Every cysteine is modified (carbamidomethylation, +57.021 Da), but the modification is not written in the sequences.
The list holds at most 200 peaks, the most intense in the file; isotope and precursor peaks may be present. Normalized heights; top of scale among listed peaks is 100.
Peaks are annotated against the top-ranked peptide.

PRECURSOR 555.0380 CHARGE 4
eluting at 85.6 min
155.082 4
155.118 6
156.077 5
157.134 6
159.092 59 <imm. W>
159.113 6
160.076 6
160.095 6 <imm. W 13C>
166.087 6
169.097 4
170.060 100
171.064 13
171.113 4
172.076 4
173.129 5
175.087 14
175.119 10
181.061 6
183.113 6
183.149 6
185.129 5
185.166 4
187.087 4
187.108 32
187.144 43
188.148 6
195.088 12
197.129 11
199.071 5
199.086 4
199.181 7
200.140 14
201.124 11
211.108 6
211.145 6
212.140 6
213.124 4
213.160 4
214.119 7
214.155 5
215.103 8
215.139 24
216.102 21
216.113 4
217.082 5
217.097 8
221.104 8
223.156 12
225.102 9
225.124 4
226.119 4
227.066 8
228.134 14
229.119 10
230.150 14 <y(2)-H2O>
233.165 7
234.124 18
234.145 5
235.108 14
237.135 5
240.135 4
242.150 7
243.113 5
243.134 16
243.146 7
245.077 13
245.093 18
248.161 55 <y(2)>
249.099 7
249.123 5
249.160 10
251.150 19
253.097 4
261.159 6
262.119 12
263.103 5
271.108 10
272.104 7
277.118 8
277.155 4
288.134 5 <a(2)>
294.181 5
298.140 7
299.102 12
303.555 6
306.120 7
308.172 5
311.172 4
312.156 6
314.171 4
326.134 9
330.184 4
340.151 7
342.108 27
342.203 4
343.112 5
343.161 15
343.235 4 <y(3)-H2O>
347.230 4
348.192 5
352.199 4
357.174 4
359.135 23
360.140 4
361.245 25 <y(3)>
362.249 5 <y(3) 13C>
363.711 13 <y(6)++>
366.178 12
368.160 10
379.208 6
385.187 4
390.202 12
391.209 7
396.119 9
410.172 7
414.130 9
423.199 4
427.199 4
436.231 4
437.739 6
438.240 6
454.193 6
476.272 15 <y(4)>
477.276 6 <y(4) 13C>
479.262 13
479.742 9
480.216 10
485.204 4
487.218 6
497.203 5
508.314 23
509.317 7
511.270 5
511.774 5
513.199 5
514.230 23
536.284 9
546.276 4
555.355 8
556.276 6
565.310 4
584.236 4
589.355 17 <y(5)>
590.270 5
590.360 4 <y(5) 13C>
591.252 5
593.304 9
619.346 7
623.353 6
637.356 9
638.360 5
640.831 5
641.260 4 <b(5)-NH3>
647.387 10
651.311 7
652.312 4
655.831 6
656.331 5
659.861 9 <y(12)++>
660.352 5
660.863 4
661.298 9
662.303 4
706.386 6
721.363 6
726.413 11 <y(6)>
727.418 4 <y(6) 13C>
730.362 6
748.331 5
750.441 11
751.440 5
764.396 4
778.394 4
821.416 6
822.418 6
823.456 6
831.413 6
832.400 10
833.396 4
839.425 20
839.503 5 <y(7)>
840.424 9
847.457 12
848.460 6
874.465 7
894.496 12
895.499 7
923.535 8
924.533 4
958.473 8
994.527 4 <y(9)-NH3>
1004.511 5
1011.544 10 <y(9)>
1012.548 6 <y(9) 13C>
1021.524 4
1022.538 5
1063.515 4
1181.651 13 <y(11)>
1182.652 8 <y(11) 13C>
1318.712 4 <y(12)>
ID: WEDVQIQHGIGDLHIDLTK
Confidence: 90%
Runners-up: none in contention
Modifications: none
Calculated mass: 2216.1226 Da
Precursor error: +0.1 ppm
Explained intensity: 17%
Bonds covered: 9 of 18
Residues whose order the peaks leave open: W1-Q7, G9-I10, G11-D12, T18-K19

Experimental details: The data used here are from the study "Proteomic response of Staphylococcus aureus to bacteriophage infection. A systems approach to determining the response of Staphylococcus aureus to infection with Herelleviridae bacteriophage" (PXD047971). The sample under study is from Staphylococcus aureus. Conditions of this sample: strain: SA191REV (sequence type 239); material: cells; medium: LB. The protease used was trypsin. Instrument = Q Exactive HF.